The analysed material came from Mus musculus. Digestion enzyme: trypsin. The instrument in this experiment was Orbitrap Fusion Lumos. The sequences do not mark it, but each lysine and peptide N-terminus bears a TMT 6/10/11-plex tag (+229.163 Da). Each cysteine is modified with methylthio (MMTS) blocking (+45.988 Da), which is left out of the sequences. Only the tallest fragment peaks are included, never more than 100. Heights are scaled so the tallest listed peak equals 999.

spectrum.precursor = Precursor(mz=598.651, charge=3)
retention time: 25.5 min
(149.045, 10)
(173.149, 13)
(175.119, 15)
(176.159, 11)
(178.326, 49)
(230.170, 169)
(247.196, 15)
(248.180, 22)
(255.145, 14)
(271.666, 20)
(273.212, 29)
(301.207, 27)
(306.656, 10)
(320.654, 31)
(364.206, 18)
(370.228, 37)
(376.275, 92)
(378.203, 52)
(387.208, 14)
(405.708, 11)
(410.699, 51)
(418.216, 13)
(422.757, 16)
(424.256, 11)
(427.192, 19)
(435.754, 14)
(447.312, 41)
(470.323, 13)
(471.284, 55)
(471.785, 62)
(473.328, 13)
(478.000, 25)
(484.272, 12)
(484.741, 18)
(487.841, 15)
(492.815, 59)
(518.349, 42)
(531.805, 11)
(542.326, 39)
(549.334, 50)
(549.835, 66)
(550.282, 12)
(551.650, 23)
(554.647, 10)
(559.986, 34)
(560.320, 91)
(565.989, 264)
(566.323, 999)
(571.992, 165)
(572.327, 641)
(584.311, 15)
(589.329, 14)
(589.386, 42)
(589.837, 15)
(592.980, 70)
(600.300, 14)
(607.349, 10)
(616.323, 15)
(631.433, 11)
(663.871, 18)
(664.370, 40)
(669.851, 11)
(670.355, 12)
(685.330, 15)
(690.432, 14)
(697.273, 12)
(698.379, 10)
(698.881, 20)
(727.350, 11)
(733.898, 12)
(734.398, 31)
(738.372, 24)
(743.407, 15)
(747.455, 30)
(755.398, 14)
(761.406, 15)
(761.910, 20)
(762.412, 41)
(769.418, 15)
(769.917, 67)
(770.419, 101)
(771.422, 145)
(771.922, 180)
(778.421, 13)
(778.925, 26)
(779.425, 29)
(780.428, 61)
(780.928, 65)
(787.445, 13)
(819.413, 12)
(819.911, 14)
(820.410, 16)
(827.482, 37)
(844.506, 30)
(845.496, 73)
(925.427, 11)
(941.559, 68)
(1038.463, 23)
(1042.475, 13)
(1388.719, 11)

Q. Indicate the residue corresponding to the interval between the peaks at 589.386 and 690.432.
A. Taking the difference yields 101.046, in agreement with threonine (T), residue mass 101.048.

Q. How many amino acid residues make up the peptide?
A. 13 amino acid residues.

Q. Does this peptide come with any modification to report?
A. Yes, as follows: phosphorylation on S2.

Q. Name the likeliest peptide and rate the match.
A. AS(ph)NDRPPGTGGVK, probability 99%

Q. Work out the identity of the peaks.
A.
- 230.170: cleaved tag
- 273.212: a1
- 301.207: b1
- 370.228: b2-H3PO4
- 376.275: y1
- 378.203: b5-H3PO4 2+
- 422.757: y7 2+
- 427.192: b5 2+
- 471.284: y8 2+
- 471.785: y8 2+ iso1
- 484.272: b3-H3PO4
- 549.334: y9 2+
- 549.835: y9 2+ iso1
- 565.989: parent-H3PO4 3+
- 589.386: y4
- 663.871: y11 2+
- 690.432: y5
- 697.273: b4
- 698.379: y12-H3PO4 2+
- 747.455: y6
- 755.398: b5-H3PO4
- 827.482: y7-NH3
- 844.506: y7
- 941.559: y8

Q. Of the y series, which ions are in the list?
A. y1, y4, y5, y6, y7, y8, y9 and y11.

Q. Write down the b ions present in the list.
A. b1, b4 and b5.